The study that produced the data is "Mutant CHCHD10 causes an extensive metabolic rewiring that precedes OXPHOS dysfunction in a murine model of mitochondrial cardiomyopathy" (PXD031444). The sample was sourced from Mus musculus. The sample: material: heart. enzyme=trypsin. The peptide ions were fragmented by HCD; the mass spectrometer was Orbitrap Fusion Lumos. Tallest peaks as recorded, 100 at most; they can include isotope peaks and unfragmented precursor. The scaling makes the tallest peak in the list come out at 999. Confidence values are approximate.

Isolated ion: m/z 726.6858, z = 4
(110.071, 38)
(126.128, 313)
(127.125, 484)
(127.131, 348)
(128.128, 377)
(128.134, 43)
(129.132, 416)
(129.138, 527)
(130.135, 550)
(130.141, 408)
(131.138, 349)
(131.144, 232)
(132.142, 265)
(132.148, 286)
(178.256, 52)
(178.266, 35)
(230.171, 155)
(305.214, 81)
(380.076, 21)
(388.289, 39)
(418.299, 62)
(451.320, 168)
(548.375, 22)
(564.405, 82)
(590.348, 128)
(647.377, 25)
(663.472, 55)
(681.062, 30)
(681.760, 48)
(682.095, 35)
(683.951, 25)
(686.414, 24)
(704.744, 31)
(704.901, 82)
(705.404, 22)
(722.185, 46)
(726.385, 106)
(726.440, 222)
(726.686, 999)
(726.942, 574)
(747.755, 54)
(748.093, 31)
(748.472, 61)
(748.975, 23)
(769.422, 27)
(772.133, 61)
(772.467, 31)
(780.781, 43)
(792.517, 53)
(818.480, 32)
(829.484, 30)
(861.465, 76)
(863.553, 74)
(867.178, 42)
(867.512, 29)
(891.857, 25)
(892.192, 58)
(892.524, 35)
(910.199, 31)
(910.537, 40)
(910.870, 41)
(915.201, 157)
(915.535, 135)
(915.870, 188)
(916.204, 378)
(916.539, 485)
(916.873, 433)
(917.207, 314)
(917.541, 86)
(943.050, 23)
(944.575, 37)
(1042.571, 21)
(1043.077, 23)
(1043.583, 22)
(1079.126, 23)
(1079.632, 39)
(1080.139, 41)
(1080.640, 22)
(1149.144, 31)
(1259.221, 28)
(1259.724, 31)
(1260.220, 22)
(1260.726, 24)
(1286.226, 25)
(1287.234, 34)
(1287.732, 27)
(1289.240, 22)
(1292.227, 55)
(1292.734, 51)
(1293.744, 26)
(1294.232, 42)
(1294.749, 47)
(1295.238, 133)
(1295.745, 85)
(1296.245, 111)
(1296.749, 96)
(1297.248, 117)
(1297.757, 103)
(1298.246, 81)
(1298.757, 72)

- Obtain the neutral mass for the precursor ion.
  With 1.00728 as the proton mass, (m/z − 1.00728) × 4 = 2902.714 Da.

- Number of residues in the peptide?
  Peptide length = 16 residues.

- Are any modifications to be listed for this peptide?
  Yes, report a TMTpro tag on the N-terminus, a TMTpro tag on K7, a TMTpro tag on K11 and a TMTpro tag on K16.

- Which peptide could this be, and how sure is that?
  1. (tmtpro)-LGDGVDK(tmtpro)DEAK(tmtpro)AEVLK(tmtpro) (0.99)

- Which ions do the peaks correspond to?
  451.320 [y_1+], 564.405 [y_2+], 663.472 [y_3+], 792.517 [y_4+], 863.553 [y_5+], 683.951 [y_7++], 748.472 [y_8++], 681.760 [y_10+++], 772.133 [y_13+++], 829.484 [y_15+++], 418.299 [b_1+], 590.348 [b_3+], 861.465 [b_6+], 704.901 [b_8++], 769.422 [b_9++], 681.062 [b_11+++], 704.744 [b_12+++], 747.755 [b_13+++], 780.781 [b_14+++], 818.480 [b_15+++], 722.185 [parent-H2O++++], 726.686 [parent++++], 305.214 [tag ion], 126.128 [tag reporter], 127.125 [tag reporter], 127.131 [tag reporter], 128.128 [tag reporter], 128.134 [tag reporter], 129.132 [tag reporter], 129.138 [tag reporter], 130.135 [tag reporter], 130.141 [tag reporter], 131.138 [tag reporter], 131.144 [tag reporter], 132.142 [tag reporter], 132.148 [tag reporter], 682.095 [y_10+++ isotope], 705.404 [b_8++ isotope], 726.942 [parent++++ isotope], 748.093 [b_13+++ isotope], 748.975 [y_8++ isotope], 772.467 [y_13+++ isotope]